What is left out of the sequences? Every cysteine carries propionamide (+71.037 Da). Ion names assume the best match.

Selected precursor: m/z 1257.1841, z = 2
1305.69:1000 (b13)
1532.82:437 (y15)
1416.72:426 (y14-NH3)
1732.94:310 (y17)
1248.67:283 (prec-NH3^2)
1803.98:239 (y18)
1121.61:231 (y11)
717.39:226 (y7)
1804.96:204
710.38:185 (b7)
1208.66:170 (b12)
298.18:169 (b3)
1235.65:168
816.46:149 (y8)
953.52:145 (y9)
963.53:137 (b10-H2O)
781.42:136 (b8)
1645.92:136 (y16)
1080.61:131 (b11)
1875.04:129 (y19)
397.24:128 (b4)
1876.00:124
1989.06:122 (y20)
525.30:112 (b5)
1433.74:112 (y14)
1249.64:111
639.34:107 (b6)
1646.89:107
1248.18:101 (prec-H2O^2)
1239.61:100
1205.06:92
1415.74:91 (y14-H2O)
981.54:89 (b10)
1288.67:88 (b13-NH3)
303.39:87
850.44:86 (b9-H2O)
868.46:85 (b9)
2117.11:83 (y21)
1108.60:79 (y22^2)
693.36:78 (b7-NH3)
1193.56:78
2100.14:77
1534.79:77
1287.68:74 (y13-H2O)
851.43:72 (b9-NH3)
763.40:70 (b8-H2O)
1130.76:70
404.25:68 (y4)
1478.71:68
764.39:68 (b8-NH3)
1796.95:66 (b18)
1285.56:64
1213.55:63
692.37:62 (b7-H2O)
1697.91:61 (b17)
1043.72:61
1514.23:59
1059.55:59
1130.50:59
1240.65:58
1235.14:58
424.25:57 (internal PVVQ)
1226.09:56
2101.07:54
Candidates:
1) TPVVQNAASIVQPSPAHVGQQGLSK | high, 99%
PTMs: none
Error: +5.5 ppm
Share of listed intensity explained: 77%
Protein: Transcriptional repressor p66-beta (GATAD2B, Q8WXI9)
Position in protein: 200-224
Taxon: Homo sapiens

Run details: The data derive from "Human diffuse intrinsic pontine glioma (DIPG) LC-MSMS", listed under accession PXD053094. The sample was prepared from Homo sapiens. Conditions of this sample: material: anti-Flag immunoprecipitate from whole-cell lysate; extract: Flag affinity pull-down, SDS-PAGE gel bands. The peptides result from digestion with trypsin. Instrument and fragmentation method: Q Exactive HF, HCD.